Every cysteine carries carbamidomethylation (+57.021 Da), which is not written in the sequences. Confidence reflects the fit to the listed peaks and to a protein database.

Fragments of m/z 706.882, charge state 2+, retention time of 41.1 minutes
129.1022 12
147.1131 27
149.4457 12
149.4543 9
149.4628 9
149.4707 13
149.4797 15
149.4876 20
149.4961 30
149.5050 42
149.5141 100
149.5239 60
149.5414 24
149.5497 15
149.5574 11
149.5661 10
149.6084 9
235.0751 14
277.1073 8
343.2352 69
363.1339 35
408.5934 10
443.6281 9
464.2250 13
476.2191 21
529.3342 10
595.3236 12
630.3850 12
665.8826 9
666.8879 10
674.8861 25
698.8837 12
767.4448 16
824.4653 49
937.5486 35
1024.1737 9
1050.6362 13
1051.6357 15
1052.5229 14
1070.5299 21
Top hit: M[+15.9949]SQLLGHTSVPVK
How sure: confident, 99%
Lower-ranked matches: none
Formula: C61H105N17O19S; Monoisotopic mass: 1411.7493 Da; Share of listed intensity explained: 45%; Bonds covered: 9 of 12; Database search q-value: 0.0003; Source protein: Eukaryotic translation initiation factor 3 subunit A (PBANKA_1428700, A0A509AUK4); Position in protein: 404-416; Protein's organism: Plasmodium berghei; Measured neutral mass: 1411.749 Da
Identified fragments: y1 +K at 147.1131, y3 +PV at 343.2352, y5 +SV at 529.3342, y6 +T at 630.3850, y7 +H at 767.4448, y8 +G at 824.4653, y9 +L at 937.5486, y10 +L at 1050.6362, b2 +M[+15.9949]S at 235.0751, b3 +Q at 363.1339, b4 +L at 476.2191, b10 at 1070.5299, y1-H2O at 129.1022, b10-H2O at 1052.5229, prec-CH4SO^2+ at 674.8861, y10 isotope at 1051.6357

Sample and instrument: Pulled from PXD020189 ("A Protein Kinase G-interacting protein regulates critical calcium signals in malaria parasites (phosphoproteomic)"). organism=Plasmodium berghei ANKA. Experimental condition: strain: ANKA. The digest was prepared with trypsin. Instrument for these spectra: Orbitrap Fusion Lumos.